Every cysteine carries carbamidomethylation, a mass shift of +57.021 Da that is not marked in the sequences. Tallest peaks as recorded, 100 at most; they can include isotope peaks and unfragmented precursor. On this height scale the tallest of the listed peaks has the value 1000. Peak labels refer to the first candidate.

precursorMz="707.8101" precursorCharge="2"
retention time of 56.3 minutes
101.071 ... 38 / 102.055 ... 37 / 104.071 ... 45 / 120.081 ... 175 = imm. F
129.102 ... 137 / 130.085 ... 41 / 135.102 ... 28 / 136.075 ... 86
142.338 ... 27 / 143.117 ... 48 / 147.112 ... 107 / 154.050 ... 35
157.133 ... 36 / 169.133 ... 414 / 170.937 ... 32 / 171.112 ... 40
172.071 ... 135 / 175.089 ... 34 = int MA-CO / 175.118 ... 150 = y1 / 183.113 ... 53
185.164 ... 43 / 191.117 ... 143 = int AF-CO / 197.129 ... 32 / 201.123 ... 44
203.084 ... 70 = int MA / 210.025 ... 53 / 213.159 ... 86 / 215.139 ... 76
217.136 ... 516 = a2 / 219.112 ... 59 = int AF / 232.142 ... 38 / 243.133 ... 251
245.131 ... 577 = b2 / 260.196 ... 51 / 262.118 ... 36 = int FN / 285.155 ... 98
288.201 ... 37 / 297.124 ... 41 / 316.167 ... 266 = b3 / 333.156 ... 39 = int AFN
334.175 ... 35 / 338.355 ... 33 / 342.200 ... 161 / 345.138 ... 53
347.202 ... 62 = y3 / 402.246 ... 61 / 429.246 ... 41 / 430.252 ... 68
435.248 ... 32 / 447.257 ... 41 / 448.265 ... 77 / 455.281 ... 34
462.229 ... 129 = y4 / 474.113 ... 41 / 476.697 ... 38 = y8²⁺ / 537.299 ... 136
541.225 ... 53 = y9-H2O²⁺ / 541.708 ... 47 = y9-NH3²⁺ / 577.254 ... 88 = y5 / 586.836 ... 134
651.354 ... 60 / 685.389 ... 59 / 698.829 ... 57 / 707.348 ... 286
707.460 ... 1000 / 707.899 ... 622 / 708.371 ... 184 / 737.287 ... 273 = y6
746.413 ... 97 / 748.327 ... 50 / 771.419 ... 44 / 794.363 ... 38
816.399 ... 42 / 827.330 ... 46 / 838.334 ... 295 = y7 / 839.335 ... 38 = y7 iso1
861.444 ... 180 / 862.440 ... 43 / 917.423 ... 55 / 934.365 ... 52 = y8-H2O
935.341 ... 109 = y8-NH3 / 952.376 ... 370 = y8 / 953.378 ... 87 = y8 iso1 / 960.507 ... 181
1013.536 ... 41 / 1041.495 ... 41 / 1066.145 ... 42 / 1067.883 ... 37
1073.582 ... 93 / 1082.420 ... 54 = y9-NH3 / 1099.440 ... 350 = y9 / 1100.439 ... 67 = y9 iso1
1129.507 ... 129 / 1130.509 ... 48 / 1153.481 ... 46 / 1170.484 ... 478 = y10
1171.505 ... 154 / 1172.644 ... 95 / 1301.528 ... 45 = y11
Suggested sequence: LMAFNTCDDATR
ID confidence: confident, 99%
Alternative assignments: none close
Modifications: only the fixed ones
Error: +2.8 ppm
Intensity explained: 40%
Cleavages seen: 10 of 11
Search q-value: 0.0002
Order taken from the database: A10-T11

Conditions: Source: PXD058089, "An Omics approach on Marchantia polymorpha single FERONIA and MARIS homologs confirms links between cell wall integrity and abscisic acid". The sample analysed here came from Marchantia polymorpha. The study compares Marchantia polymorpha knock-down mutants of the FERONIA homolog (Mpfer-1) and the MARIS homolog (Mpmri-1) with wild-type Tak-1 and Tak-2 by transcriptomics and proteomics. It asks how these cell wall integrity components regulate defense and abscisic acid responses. Sample conditions: run type: fraction series; material: thallus with rhizoids; pooled conditions: Tak-1, Tak-2, Mpfer-1, Mpmri-1; extract: strong cation exchange fractionation; fraction: SCX fraction 6. Cleavage enzyme: trypsin. Precursors were fragmented using HCD; instrument: Q Exactive Plus.